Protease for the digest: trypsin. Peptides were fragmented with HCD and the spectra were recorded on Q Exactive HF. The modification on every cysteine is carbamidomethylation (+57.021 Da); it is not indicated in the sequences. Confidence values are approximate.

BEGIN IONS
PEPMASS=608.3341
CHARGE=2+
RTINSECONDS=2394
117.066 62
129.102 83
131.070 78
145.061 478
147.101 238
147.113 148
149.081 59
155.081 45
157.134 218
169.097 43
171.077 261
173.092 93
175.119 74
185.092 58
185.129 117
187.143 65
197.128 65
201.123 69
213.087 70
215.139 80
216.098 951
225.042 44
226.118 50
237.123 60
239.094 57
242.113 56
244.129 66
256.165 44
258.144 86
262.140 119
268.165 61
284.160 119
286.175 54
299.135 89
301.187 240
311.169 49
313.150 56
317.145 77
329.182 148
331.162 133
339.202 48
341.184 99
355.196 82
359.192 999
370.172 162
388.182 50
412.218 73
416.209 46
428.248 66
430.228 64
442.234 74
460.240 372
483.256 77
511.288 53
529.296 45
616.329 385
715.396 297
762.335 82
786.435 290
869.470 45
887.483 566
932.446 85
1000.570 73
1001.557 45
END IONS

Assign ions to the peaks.
117.066	a2
129.102	y1-H2O
145.061	b2
147.113	y1
155.081	internal TA-H2O
157.134	internal AI-CO
173.092	internal TA
185.092	internal PD-CO
185.129	internal AI
187.143	internal IT-CO
197.128	internal IT-H2O
201.123	internal VT
213.087	internal PD
215.139	internal IT
216.098	b3
244.129	y2-H2O
256.165	internal VGV
258.144	internal GVT
262.140	y2
268.165	internal AIT-H2O
286.175	internal AIT
301.187	a4
311.169	b4-H2O
329.182	b4
341.184	y3-H2O
355.196	internal GVTP
359.192	y3
412.218	b5-H2O
430.228	b5
442.234	y4-H2O
460.240	y4
483.256	b6-H2O
616.329	y6
715.396	y7
786.435	y8
869.470	y9-H2O
887.483	y9
1000.570	y10

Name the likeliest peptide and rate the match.
SGAITAVGVTPDK (99%)

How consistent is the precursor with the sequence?
Computed m/z 608.3326, giving +2.4 ppm error.